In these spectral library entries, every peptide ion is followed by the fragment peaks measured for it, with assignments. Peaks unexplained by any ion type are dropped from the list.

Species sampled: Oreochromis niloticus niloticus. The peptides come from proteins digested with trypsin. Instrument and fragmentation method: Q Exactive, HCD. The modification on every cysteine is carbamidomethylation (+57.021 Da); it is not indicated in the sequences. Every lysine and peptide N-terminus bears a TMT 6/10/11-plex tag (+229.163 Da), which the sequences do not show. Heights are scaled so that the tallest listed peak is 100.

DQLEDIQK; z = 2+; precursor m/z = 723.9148
101.072 5 immonium Q
230.171 100 tag ion
345.198 39 b1
376.277 40 y1
445.262 8 a2
473.257 23 b2
504.336 23 y2
558.347 8 a3
586.342 14 b3
617.420 33 y3
714.914 6 p-18^2
715.390 17 b4
732.449 11 y4
830.411 50 b5
861.489 11 y5
943.496 11 b6
974.571 7 y6
1071.553 12 b7
1102.634 10 y7
Conf.: very high

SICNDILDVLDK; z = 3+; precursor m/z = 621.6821
133.043 13 immonium C(cam)
201.123 9 int DI-28
229.118 12 int DI
230.077 10 int ND
230.170 57 tag ion
317.202 9 b1
376.275 90 y1
430.286 28 b2
491.302 62 y2
590.317 20 b3
604.387 50 y3
703.455 11 y4
800.472 17 y5-18
818.481 17 y5
819.386 100 b5
932.467 18 b6
1160.581 16 b8
Conf.: very high

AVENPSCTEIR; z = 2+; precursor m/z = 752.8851
175.119 62 y1
230.171 100 tag ion
273.213 21 a1
288.204 36 y2
301.208 65 b1
400.277 23 b2
501.328 6 a3
529.322 9 b3
643.362 48 b4
862.414 9 y7
976.451 10 y8
1217.565 8 b9
Conf.: very high

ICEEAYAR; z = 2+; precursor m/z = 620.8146
102.056 10 immonium E
112.087 16 immonium R-17
136.076 56 immonium Y
158.093 21 y1-17
175.119 100 y1
229.130 15 y2-17
230.171 81 tag ion
235.108 6 int AY
246.156 6 y2
315.260 17 a1
343.255 17 b1
419.124 7 int CEE
480.258 21 y4
503.286 7 b2
609.301 10 y5
632.329 10 b3
761.372 28 b4
832.410 35 b5
898.375 19 y7
995.472 14 b6
Conf.: very high

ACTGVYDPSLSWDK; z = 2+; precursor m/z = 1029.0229
159.091 4 immonium W
230.170 100 tag ion
273.212 20 a1
301.207 29 b1
376.275 90 y1
433.243 10 a2
461.237 21 b2
491.302 19 y2
534.290 10 a3
562.285 11 b3
619.307 29 b4
677.381 13 y3
690.380 18 a5
718.374 31 b5
764.413 19 y4
877.499 6 y5
881.437 13 b6
964.526 3 y6
996.464 95 b7
1020.019 4 p-18^2
1043.569 6 y7-18
1061.581 77 y7
1176.608 7 y8
1180.547 4 b9
1293.637 3 b10
1339.674 8 y9
1681.773 6 b13
Conf.: very high